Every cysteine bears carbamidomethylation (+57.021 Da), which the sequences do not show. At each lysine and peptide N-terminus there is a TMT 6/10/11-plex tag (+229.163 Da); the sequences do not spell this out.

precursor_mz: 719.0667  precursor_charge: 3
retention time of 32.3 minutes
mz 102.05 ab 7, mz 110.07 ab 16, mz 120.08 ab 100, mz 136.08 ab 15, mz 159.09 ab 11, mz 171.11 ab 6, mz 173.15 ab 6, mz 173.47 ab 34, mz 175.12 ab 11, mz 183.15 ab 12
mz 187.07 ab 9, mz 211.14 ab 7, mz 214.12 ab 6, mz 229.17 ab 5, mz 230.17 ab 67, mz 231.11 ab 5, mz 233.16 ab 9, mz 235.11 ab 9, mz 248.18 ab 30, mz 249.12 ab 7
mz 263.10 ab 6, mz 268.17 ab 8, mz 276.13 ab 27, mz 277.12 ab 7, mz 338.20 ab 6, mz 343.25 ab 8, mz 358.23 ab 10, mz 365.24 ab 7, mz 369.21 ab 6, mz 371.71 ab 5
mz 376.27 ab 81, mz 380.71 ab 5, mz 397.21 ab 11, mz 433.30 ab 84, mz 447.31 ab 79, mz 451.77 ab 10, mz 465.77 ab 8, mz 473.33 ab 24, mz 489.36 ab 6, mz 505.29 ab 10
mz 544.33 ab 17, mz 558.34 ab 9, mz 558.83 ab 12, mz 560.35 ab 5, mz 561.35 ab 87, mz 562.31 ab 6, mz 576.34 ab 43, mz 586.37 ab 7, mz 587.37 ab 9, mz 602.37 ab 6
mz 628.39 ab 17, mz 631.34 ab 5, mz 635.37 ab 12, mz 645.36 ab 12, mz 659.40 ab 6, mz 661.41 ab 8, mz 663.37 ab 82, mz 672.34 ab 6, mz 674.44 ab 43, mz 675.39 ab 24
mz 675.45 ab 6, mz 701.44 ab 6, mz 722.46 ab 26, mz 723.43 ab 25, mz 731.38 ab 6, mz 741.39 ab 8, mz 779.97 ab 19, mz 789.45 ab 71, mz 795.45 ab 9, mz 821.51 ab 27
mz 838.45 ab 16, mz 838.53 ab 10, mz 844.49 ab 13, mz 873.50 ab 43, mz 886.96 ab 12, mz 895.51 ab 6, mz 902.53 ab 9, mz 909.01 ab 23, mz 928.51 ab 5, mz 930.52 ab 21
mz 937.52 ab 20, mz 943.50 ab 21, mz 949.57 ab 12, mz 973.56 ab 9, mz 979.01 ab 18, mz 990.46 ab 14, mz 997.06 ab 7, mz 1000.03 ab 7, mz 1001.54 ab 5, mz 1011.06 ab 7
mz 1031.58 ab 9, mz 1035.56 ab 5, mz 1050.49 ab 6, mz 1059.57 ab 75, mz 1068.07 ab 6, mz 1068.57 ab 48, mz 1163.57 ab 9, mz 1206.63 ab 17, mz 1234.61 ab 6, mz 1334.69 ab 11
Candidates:
* QFGTPIGQ(deam)FQFIQGK (99%)
Mods: deamidation on Q8; Calculated mass: 2154.1879 Da; Explained intensity: 46%; Cleavages seen: 13 of 14; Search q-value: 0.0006; Species: Chaetomium thermophilum; Neutral mass: 2154.178 Da; Order not shown by the fragments: P5-I6
Fragment assignments: F immonium at 120.08 | y3+ at 561.35 | y2+ at 433.30 | b4+ at 663.37 | y1+ at 376.27 | b8+ at 1059.57 | whole tag at 230.17 | b6+ at 873.50 | y4+ at 674.44 | y5+ at 821.51 | b7+ at 930.52 | y3-NH3+ at 544.33 | b9+ at 1206.63 | a4+ at 635.37 | y6+ at 949.57 | b4-H2O+ at 645.36 | internal-PIGQ(deam) at 397.21 | b10+ at 1334.69 | b2+ at 505.29 | b1+ at 358.23 | a7+ at 902.53 | internal-PIG at 268.17 | b3+ at 562.31 | internal-PIGQ(deam)FQ at 672.34 | internal-GTPI at 369.21

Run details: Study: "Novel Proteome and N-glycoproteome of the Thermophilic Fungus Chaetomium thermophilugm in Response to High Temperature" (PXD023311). The sample was taken from Thermochaetoides thermophila. Experimental condition: strain: CGMCC 3.17990; material: mycelium; medium: CCM medium; time: 3 days growth; temperature: 30, 50 and 55 °C mixed in one TMT set; fraction: 18. Protease for the digest: trypsin. Mass spectrometer: Q Exactive Plus. Fragmentation method: HCD.